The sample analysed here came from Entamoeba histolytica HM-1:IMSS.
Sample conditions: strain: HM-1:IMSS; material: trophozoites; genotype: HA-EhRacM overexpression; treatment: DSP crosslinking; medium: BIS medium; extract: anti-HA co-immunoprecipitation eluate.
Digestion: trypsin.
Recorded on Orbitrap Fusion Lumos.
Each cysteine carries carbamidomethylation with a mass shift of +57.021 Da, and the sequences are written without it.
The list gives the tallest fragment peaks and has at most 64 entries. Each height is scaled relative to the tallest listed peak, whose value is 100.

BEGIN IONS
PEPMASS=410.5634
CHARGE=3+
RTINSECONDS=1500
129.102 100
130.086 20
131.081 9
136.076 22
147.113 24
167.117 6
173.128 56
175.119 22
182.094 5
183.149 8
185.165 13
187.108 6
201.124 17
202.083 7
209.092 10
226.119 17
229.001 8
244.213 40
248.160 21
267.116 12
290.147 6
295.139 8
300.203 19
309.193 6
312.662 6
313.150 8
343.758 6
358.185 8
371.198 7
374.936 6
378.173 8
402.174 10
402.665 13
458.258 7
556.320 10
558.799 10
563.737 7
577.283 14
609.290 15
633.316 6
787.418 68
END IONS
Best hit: LSNKPIEAETK
Confidence: 0.99
Modified residues: none
Molecular formula: C53H92N14O19
Error: +1.7 ppm
Intensity explained: 50%
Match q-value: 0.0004
Species: Entamoeba histolytica
Measured neutral mass: 1228.668 Da
Order not shown by the fragments: P5-I6, E7-E9
Peak annotations: 129.10 [y1-H2O], 130.09 [y1-NH3], 147.11 [y1], 173.13 [a2], 201.12 [b2], 248.16 [y2], 458.26 [y8^2+], 558.80 [y10^2+], 577.28 [y5], 787.42 [y7]